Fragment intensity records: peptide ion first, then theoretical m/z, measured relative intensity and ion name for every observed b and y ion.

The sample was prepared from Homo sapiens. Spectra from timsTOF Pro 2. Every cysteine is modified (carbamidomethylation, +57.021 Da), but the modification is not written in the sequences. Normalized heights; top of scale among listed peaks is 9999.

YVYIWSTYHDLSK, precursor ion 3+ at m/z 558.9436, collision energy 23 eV
263.139 (5424) [b2], 568.772 (7738) [y9 2+], 706.846 (9999) [y11 2+], 756.380 (8588) [y12 2+], 863.426 (4294) [y7], 950.458 (8246) [y8], 1136.537 (4238) [y9]

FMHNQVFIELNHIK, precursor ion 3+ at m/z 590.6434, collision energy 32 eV
377.216 (9730) [y6 2+], 397.256 (3957) [y3], 416.175 (4919) [b3], 433.758 (7323) [y7 2+], 511.299 (6254) [y4], 624.383 (6899) [y5], 658.277 (5131) [b5], 753.425 (6098) [y6], 757.345 (9999) [b6], 866.509 (5561) [y7]
904.413 (4599) [b7], 1146.540 (4011) [b9]

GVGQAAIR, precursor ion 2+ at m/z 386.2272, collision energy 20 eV
288.203 (2450) [y2], 342.177 (101) [b4], 359.240 (2978) [y3], 430.277 (2754) [y4], 558.336 (1258) [y5], 597.336 (742) [b7], 615.357 (9999) [y6]

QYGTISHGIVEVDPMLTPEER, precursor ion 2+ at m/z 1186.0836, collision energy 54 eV
349.151 (4055) [b3], 530.257 (4838) [y4], 563.282 (876) [b5], 631.305 (4423) [y5], 744.389 (5117) [y6], 787.373 (2212) [b7], 972.482 (9999) [y8], 1056.547 (2350) [b10], 1087.509 (3364) [y9], 1185.590 (2673) [b11]
1186.577 (8710) [y10], 1315.620 (4931) [y11], 1399.685 (4008) [b13], 1527.772 (2580) [y13]

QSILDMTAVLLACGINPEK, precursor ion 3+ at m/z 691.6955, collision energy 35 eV
373.208 (6987) [y3], 409.197 (9999) [y7 2+], 442.266 (3437) [b4], 487.251 (5790) [y4], 557.293 (4865) [b5], 600.335 (6098) [y5], 657.357 (2934) [y6], 688.333 (2394) [b6], 789.381 (3667) [b7], 817.387 (5209) [y7]
860.418 (1004) [b8], 888.424 (2895) [y8], 959.487 (1506) [b9], 1001.508 (4516) [y9], 1072.571 (4401) [b10], 1114.593 (1274) [y10], 1256.692 (2549) [b12]

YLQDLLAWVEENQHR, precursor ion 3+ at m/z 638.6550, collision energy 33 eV
277.155 (2164) [b2], 405.213 (541) [b3], 440.236 (1930) [y3], 456.220 (447) [y7 2+], 520.240 (2846) [b4], 549.260 (4069) [y8 2+], 554.279 (1882) [y4], 584.778 (2729) [y9 2+], 633.324 (2588) [b5], 641.320 (1553) [y10 2+]
683.322 (2447) [y5], 755.376 (4965) [y12 2+], 812.365 (9999) [y6], 817.445 (3388) [b7], 819.405 (2683) [y13 2+], 875.947 (1671) [y14 2+], 911.433 (5034) [y7], 1097.512 (4799) [y8], 1168.549 (1811) [y9], 1281.633 (1177) [y10]
1509.745 (917) [y12]

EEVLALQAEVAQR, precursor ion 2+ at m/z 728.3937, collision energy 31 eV
471.245 (4304) [b4], 473.283 (8398) [y4], 542.282 (7045) [b5], 673.363 (3164) [y6], 783.425 (6708) [b7], 914.505 (9662) [y8], 983.504 (1434) [b9], 985.543 (9999) [y9], 1197.695 (2617) [y11]

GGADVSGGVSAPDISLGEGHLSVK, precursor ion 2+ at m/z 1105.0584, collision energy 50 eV
333.213 (6991) [y3], 400.183 (5161) [b5], 601.258 (3791) [b8], 640.378 (9999) [y6], 700.326 (7319) [b9], 769.420 (4836) [y7], 787.358 (8954) [b10], 858.395 (4314) [b11], 1026.558 (4575) [y10], 1070.475 (1177) [b13]
1139.642 (719) [y11], 1183.559 (6733) [b14], 1351.722 (4575) [y13], 1422.759 (2876) [y14], 1509.791 (3921) [y15]